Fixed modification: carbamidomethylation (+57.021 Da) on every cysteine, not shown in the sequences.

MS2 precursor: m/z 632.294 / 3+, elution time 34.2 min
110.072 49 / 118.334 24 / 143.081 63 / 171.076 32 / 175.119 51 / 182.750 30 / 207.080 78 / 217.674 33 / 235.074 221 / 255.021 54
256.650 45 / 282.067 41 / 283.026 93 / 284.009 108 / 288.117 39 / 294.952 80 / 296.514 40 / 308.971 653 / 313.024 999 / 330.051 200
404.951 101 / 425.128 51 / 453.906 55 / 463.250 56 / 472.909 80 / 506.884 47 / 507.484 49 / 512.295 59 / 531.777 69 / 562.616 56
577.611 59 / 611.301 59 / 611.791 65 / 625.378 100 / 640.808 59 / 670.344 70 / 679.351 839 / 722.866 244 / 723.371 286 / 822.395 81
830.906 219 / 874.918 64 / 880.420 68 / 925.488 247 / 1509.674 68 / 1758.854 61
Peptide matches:
1) M[Oxidation]STDSPPTHGQDIHVTR - 0.99
Modifications: oxidation on M1
Chemical formula: C77H123N25O29S
Monoisotopic mass: 1893.8639 Da
Matched intensity: 45%
Bond coverage: 8 of 16
Protein: Spermatogenesis-associated protein 19, mitochondrial (SPATA19, Q7Z5L4)
Protein's organism: Homo sapiens
Neutral mass: 1893.860 Da
Fragment ions: imm. H at 110.072 | b2-CH4SO at 171.076 | y1 at 175.119 | a2 at 207.080 | b2 at 235.074 | y4++ at 256.650 | y8++ at 463.250 | y4 at 512.295 | y9++ at 531.777 | y5 at 625.378 | y12-H2O++ at 670.344 | y12++ at 679.351 | y13++ at 722.866 | y6-NH3 at 723.371 | y15-NH3++ at 822.395 | y15++ at 830.906 | y8 at 925.488

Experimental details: In terms of species, the sample is from Homo sapiens. Proteins were proteolysed with trypsin. MS/MS fragmentation: HCD.